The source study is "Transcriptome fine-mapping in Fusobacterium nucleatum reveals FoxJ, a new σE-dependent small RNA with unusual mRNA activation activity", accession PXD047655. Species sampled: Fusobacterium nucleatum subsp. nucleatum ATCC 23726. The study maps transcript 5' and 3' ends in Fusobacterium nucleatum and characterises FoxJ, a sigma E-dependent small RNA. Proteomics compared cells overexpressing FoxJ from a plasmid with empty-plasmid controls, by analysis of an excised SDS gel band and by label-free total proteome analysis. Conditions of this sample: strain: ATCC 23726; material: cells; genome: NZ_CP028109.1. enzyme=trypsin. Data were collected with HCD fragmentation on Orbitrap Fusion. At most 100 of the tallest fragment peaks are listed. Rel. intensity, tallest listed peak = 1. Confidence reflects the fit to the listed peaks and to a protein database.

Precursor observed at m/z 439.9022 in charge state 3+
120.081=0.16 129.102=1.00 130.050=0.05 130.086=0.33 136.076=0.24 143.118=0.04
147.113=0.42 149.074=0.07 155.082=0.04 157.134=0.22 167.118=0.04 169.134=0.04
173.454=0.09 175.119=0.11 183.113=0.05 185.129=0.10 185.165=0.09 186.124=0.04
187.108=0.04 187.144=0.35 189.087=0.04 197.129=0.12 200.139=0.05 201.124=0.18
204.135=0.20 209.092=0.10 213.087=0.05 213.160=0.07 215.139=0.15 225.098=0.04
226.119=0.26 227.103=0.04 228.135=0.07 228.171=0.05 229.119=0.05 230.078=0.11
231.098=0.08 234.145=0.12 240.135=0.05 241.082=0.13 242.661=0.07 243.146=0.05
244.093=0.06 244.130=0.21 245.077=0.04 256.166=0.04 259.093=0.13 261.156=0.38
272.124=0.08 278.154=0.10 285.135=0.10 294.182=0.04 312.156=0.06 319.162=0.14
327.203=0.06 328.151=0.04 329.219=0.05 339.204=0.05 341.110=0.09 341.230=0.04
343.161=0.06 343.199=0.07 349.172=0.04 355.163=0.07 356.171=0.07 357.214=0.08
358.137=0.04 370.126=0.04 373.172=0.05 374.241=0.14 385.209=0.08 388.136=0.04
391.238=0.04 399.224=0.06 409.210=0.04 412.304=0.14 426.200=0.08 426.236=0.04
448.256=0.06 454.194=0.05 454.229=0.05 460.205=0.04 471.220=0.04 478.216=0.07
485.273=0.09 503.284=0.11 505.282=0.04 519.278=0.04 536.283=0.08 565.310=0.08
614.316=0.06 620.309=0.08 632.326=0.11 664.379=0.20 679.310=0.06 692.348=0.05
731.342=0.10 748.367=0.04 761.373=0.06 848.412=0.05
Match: VKDLTEEEINK
Probability: 99%
Modifications: none; Formula: C56H96N14O22; Mass error: +1.8 ppm; Share of listed intensity explained: 32%; Bonds covered: 8 of 10; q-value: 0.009; Protein: Small ribosomal subunit protein uS13 (rpsM, Q8RE41); Organism: Fusobacterium nucleatum; Precursor neutral mass: 1316.685 Da
What each peak is: y1-H2O (129.102) | y1 (147.113) | y2 (261.156) | y1-NH3 (130.086) | y2-NH3 (244.130) | y3 (374.241) | y5 (632.326) | y4 (503.284) | y4-H2O (485.273) | y3-NH3 (357.214) | b3 (343.199) | y6 (761.373) | y5-H2O (614.316) | y2-H2O (243.146) | b2 (228.171) | internal EEE (388.136) | internal EEE-H2O (370.126)